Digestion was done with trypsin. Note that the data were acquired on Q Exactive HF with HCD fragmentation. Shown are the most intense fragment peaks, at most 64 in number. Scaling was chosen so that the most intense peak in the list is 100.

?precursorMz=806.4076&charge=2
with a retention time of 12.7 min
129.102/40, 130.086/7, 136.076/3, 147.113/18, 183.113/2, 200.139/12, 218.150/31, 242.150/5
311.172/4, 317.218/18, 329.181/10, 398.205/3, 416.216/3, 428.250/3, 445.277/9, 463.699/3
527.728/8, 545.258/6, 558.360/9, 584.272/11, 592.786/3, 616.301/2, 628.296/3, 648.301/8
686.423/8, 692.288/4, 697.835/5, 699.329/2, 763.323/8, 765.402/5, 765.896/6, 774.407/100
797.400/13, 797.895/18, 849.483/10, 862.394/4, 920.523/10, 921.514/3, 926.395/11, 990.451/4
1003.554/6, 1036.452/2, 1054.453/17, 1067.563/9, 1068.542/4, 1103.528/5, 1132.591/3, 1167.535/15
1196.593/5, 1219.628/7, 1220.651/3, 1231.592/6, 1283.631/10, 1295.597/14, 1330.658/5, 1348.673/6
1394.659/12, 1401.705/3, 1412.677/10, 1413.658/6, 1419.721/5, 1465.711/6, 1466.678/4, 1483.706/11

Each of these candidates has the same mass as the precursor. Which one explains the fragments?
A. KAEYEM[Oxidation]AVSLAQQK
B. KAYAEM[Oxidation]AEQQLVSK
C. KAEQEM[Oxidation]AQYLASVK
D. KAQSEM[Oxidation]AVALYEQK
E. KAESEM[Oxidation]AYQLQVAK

Candidate E. b and y ions with a match: 7 for A, 5 for B, 7 for C, 7 for D and 30 for E.

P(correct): 0.99
Peak identities: 147.113 y1; 218.150 y2; 317.218 y3; 445.277 y4; 558.360 y5; 686.423 y6; 849.483 y7; 920.523 y8; 1067.563 y9; 1196.593 y10; 1283.631 y11; 1412.677 y12; 1483.706 y13; 200.139 b2; 329.181 b3; 416.216 b4; 545.258 b5; 692.288 b6; 763.323 b7; 926.395 b8; 463.699 b8^2+; 1054.453 b9; 527.728 b9^2+; 1167.535 b10; 584.272 b10^2+; 1295.597 b11; 648.301 b11^2+; 1394.659 b12; 697.835 b12^2+; 1465.711 b13; 129.102 y1-H2O; 130.086 y1-NH3; 428.250 y4-NH3; 1003.554 y9-CH4SO; 1219.628 y11-CH4SO; 1348.673 y12-CH4SO; 1419.721 y13-CH4SO; 1466.678 y13-NH3; 183.113 b2-NH3; 311.172 b3-H2O; 398.205 b4-H2O; 628.296 b6-CH4SO; 699.329 b7-CH4SO; 862.394 b8-CH4SO; 990.451 b9-CH4SO; 1036.452 b9-H2O; 1231.592 b11-CH4SO; 1330.658 b12-CH4SO; 1401.705 b13-CH4SO; 774.407 prec-CH4SO^2+; 797.400 prec-H2O^2+; 797.895 prec-NH3^2+; 242.150 int QL; 136.076 immonium Y